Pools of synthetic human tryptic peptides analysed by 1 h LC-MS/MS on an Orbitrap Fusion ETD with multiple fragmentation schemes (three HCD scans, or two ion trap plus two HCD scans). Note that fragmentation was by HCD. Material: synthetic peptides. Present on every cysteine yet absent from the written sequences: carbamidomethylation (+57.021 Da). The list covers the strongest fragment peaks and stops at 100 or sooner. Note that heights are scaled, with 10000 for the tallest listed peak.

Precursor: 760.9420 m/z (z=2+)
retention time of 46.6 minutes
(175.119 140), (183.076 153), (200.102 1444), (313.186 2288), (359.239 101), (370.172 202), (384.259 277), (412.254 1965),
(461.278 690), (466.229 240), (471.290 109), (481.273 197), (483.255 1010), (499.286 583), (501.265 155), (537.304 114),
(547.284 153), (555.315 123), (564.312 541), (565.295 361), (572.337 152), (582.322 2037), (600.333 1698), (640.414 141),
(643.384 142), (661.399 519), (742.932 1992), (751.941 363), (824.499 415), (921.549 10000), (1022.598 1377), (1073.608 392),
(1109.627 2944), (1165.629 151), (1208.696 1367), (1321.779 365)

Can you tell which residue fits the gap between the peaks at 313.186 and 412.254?
Between the peaks lies a gap of 99.068, matching valine (V), for which the residue mass is 99.068.

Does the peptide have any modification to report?
No modifications to list.

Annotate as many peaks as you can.
y9 921.549 | y11 1109.627 | b3 313.186 | b6-H2O 582.322 | b4 412.254 | b6 600.333 | b2 200.102 | y10 1022.598 | y12 1208.696 | y9++ 461.278 | b5 499.286 | y13++ 661.399 | y8 824.499 | y13 1321.779 | parent-H2O++ 751.941 | a4 384.259 | b5-H2O 481.273 | b2-NH3 183.076 | a6 572.337 | y6 640.414 | y1 175.119 | y11++ 555.315 | int PSPLAA 537.304 | a5 471.290 | y3 359.239

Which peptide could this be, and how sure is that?
AQIVSTPPSPLAALR (0.99)

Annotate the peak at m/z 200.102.
The peak at m/z 200.102 is b2: the first 2 residues (AQ), charge 1+.

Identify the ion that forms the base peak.
m/z 921.549 corresponds to y9, i.e. the last 9 residues (PPSPLAALR), charge 1+.

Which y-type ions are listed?
y1, y3, y6, y8, y9, y10, y11, y12 and y13.

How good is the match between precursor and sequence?
Calculation gives m/z 760.9434, hence an error of -1.8 ppm.